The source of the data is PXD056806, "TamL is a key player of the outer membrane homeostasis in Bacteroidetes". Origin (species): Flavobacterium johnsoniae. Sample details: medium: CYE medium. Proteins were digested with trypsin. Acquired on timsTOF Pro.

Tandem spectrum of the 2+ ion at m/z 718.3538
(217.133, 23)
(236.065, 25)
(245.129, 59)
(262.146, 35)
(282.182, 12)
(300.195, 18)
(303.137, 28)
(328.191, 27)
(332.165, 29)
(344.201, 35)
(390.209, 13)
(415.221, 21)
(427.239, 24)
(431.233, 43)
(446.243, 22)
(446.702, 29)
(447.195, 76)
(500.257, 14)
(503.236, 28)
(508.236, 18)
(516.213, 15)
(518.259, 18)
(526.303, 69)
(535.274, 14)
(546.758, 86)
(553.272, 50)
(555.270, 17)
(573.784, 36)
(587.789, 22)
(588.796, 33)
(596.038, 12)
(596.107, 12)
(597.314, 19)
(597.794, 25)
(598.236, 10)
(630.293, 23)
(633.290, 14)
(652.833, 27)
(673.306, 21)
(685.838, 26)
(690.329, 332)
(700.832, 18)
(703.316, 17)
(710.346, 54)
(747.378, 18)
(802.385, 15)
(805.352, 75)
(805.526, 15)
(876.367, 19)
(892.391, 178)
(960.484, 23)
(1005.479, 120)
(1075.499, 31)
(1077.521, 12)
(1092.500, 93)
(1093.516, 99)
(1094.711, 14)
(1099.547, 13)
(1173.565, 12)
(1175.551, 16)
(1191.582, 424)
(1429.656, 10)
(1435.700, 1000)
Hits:
  MIVSLSDHYQSR (prob. 99%)
Mods: none
Chemical formula: C61H98N18O20S
Calculated mass: 1434.6925 Da
Error: +0.3 ppm
Matched intensity: 75%
Backbone bonds with an ion: 10 of 11
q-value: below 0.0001
Order not fixed by the main ion series: S11-R12
Peak identities: 217.133 -> a2, 245.129 -> b2, 282.182 -> internal IVS-H2O, 300.195 -> internal IVS, 344.201 -> b3, 390.209 -> y3, 431.233 -> b4, 446.702 -> y7++, 503.236 -> y8++, 526.303 -> b5-H2O, 546.758 -> y9++, 553.272 -> y4, 587.789 -> b10++, 652.833 -> y11++, 673.306 -> y5-NH3, 690.329 -> y5, 805.352 -> y6, 892.391 -> y7, 1005.479 -> y8, 1075.499 -> y9-NH3, 1092.500 -> y9, 1173.565 -> y10-H2O, 1191.582 -> y10, 1435.700 -> precursor